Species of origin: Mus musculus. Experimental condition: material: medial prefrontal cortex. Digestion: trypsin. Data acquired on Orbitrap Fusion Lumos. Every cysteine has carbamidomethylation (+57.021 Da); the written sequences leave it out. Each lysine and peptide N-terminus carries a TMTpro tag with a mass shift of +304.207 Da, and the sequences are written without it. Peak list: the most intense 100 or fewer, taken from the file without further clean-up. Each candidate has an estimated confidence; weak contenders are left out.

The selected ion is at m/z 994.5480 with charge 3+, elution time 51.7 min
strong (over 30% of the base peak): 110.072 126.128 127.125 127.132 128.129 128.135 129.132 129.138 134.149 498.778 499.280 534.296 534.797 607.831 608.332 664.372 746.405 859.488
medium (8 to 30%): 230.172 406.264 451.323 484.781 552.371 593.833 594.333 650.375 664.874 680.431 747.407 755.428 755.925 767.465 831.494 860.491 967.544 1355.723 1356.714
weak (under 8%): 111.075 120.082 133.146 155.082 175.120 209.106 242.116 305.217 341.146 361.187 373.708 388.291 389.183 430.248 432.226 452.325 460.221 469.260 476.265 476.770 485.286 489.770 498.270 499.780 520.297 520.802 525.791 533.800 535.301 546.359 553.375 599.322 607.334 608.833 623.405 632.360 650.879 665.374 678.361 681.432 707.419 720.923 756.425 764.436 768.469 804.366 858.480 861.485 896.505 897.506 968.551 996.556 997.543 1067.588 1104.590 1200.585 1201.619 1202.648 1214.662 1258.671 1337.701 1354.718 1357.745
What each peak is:
mz,ion
110.072,imm. H
111.075,imm. H isotope
120.082,imm. F
126.128,reporter ion
127.125,reporter ion
127.132,reporter ion
128.129,reporter ion
128.135,reporter ion
129.132,reporter ion
129.138,reporter ion
133.146,reporter ion
134.149,reporter ion
155.082,int(PG)
209.106,int(HA)
242.116,int(PGS)
305.217,cleaved tag
341.146,int(PEN)
389.183,int(PGSF)
406.264,b1+
451.323,y1+
452.325,y1+ isotope
460.221,int(PGSFA)
469.260,int(LHAF)
489.770,b6-H2O++
498.778,b6++
499.280,b6++ isotope
499.780,b6++ 2nd isotope
525.791,b7-NH3++
534.296,b7++
534.797,b7++ isotope
535.301,b7++ 2nd isotope
552.371,y2+
553.375,y2+ isotope
599.322,b8-NH3++
607.831,b8++
608.332,b8++ isotope
608.833,b8++ 2nd isotope
623.405,y3+
632.360,b3+
664.372,b9++
664.874,b9++ isotope
665.374,b9++ 2nd isotope
678.361,y11++
680.431,y4+
681.432,y4+ isotope
720.923,b10++
746.405,b4+
747.407,b4+ isotope
755.428,b11-H2O++
755.925,b11-H2O++ isotope
756.425,b11-H2O++ 2nd isotope
764.436,b11++
767.465,y5+
768.469,y5+ isotope
831.494,a5+
859.488,b5+
860.491,b5+ isotope
896.505,y6+
897.506,y6+ isotope
967.544,y7+
968.551,a6+
996.556,b6+
1067.588,b7+
1214.662,b8+
1258.671,y10+
1337.701,y11-H2O+
1355.723,y11+
Matches:
#1 TPENLHAFLISVPGSFAESGATK (high, 99%)
Mods: only the fixed ones
Mass error: +2.2 ppm
Backbone bonds with an ion: 19 of 22